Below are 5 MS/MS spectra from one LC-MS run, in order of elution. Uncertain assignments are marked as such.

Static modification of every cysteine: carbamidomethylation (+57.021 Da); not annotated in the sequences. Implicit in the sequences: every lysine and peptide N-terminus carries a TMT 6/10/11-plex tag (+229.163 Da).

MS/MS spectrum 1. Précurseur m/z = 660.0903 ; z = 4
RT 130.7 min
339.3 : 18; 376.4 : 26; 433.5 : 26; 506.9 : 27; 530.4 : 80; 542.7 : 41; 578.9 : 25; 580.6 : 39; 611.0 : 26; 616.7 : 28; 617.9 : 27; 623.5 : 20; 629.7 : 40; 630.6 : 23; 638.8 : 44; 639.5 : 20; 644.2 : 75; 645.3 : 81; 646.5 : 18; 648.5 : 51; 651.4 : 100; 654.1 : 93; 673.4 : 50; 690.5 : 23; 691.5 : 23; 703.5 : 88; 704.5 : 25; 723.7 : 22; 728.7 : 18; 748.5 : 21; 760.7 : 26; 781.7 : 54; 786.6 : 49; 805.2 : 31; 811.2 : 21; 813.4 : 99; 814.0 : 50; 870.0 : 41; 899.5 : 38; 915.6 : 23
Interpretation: none found

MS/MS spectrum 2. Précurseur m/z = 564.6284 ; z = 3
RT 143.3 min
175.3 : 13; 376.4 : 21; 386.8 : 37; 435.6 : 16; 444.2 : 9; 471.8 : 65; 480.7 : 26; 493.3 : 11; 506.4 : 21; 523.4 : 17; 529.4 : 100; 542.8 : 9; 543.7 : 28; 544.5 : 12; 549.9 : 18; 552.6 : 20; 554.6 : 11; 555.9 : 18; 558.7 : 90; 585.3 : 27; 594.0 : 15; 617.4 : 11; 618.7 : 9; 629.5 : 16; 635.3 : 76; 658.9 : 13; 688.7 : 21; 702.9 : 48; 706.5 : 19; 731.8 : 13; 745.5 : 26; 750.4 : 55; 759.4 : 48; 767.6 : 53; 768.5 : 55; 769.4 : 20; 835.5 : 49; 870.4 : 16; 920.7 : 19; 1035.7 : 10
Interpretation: LLSYVDDEAFIR, carrying a sodium ion in place of a proton (+21.982 Da) at an undetermined site - strong, 90%
Fragment assignments:
175.3 : 13 <y1+>; 376.4 : 21 <?>; 386.8 : 37 <?>; 435.6 : 16 <?>; 444.2 : 9 <y7++>; 471.8 : 65 <b6++>; 480.7 : 26 <?>; 493.3 : 11 <?>; 506.4 : 21 <y4+>; 523.4 : 17 <?>; 529.4 : 100 <b7++>; 542.8 : 9 <?>; 543.7 : 28 <?>; 544.5 : 12 <?>; 549.9 : 18 <?>; 552.6 : 20 <?>; 554.6 : 11 <?>; 555.9 : 18 <?>; 558.7 : 90 <precursor-H2O+++>; 585.3 : 27 <?>; 594.0 : 15 <b8++>; 617.4 : 11 <y5-H2O+>; 618.7 : 9 <y10++>; 629.5 : 16 <b9++>; 635.3 : 76 <y5+>; 658.9 : 13 <?>; 688.7 : 21 <?>; 702.9 : 48 <b10++>; 706.5 : 19 <b4+>; 731.8 : 13 <?>; 745.5 : 26 <?>; 750.4 : 55 <y6+>; 759.4 : 48 <b11++>; 767.6 : 53 <?>; 768.5 : 55 <?>; 769.4 : 20 <?>; 835.5 : 49 <?>; 870.4 : 16 <y7-NH3+>; 920.7 : 19 <?>; 1035.7 : 10 <?>

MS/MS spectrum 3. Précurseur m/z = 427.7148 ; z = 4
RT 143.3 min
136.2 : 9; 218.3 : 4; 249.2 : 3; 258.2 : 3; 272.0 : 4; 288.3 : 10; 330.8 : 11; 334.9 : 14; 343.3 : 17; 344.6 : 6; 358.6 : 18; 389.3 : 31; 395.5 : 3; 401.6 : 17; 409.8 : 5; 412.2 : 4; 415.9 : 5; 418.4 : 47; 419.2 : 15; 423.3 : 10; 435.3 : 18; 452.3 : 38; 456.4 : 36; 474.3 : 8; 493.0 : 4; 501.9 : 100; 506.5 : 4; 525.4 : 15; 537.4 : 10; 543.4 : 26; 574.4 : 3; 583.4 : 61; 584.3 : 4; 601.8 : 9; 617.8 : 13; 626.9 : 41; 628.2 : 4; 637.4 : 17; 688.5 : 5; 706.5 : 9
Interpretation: LLSYVDDEAFIR and a calcium ion in place of two protons (+37.947 Da), position not fixed by the fragments - strong, 90%
Fragment assignments:
136.2 : 9 <imm Y>; 218.3 : 4 <y3++>; 249.2 : 3 <?>; 258.2 : 3 <?>; 272.0 : 4 <?>; 288.3 : 10 <y2+>; 330.8 : 11 <?>; 334.9 : 14 <?>; 343.3 : 17 <b1+>; 344.6 : 6 <?>; 358.6 : 18 <?>; 389.3 : 31 <?>; 395.5 : 3 <?>; 401.6 : 17 <?>; 409.8 : 5 <?>; 412.2 : 4 <?>; 415.9 : 5 <?>; 418.4 : 47 <?>; 419.2 : 15 <?>; 423.3 : 10 <precursor-H2O++++>; 435.3 : 18 <y3+>; 452.3 : 38 <y7++>; 456.4 : 36 <b2+>; 474.3 : 8 <?>; 493.0 : 4 <?>; 501.9 : 100 <y8++>; 506.5 : 4 <y4+>; 525.4 : 15 <b3-H2O+>; 537.4 : 10 <b7++>; 543.4 : 26 <b3+>; 574.4 : 3 <y9-H2O++>; 583.4 : 61 <y9++>; 584.3 : 4 <?>; 601.8 : 9 <b8++>; 617.8 : 13 <y10-H2O++>; 626.9 : 41 <y10++>; 628.2 : 4 <?>; 637.4 : 17 <b9++>; 688.5 : 5 <b4-H2O+>; 706.5 : 9 <b4+>

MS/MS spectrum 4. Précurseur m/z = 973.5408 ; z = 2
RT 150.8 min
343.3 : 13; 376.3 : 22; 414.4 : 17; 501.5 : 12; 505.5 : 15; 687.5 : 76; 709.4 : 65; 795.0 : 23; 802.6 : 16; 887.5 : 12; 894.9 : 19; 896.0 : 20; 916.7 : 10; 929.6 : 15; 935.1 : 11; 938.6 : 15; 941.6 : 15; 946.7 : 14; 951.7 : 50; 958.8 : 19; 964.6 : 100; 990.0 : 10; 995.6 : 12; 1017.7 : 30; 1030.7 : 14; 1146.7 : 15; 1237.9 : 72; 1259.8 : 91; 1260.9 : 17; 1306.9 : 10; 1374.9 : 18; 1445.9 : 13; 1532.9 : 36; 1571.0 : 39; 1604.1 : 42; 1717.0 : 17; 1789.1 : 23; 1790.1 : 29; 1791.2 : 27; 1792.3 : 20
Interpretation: unidentified

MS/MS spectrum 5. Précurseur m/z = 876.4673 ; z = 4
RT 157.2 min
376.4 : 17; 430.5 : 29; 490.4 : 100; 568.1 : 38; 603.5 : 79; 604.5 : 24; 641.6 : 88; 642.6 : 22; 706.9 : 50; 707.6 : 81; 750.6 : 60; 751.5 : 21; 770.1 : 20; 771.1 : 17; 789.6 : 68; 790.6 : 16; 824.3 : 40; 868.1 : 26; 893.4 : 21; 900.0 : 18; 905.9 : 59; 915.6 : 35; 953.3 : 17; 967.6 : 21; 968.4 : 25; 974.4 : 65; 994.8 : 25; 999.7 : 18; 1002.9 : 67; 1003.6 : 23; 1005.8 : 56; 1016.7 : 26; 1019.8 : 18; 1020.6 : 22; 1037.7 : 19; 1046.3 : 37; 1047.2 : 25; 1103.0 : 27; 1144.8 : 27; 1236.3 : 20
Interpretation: TVPPAVTGVTFLSGGQSEEEASINLN[+0.9840]AINK - moderate, 75%; or TVPPAVTGVTFLSGGQSEEEASIN[+0.9840]LNAINK - very weak, 10%
Same sequence; the site is what is uncertain.
Fragment assignments (top candidate):
376.4 : 17 <y1+>; 430.5 : 29 <b2+>; 490.4 : 100 <y2+>; 568.1 : 38 <?>; 603.5 : 79 <y3+>; 604.5 : 24 <y3+ isotope>; 641.6 : 88 <?>; 642.6 : 22 <?>; 706.9 : 50 <?>; 707.6 : 81 <?>; 750.6 : 60 <?>; 751.5 : 21 <?>; 770.1 : 20 <?>; 771.1 : 17 <?>; 789.6 : 68 <y5+>; 790.6 : 16 <y5+ isotope>; 824.3 : 40 <?>; 868.1 : 26 <?>; 893.4 : 21 <?>; 900.0 : 18 <?>; 905.9 : 59 <?>; 915.6 : 35 <?>; 953.3 : 17 <?>; 967.6 : 21 <?>; 968.4 : 25 <?>; 974.4 : 65 <y16++>; 994.8 : 25 <?>; 999.7 : 18 <y7-NH3+>; 1002.9 : 67 <y17++>; 1003.6 : 23 <?>; 1005.8 : 56 <?>; 1016.7 : 26 <y7+>; 1019.8 : 18 <?>; 1020.6 : 22 <?>; 1037.7 : 19 <?>; 1046.3 : 37 <y18++>; 1047.2 : 25 <?>; 1103.0 : 27 <y19++>; 1144.8 : 27 <?>; 1236.3 : 20 <?>

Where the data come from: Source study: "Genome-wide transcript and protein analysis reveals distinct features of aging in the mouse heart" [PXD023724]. Sample from Mus musculus. Cross-sectional aging study of hearts from genetically diverse Diversity Outbred mice at 6, 12 and 18 months of age, combining transcriptome and TMT proteome data to find age-related changes and genetic loci modulating them. Ten mice of mixed age and sex were labelled per TMT 10-plex batch, and each batch was fractionated. Experimental condition: strain: Diversity Outbred; material: heart; mixed in run: 10 mice of ages 6, 12 and 18 months, both sexes. The protein sample was treated with trypsin for digestion. Fragmentation: CID; instrument: Orbitrap Fusion. Expect fragment mass errors of up to 0.5 m/z.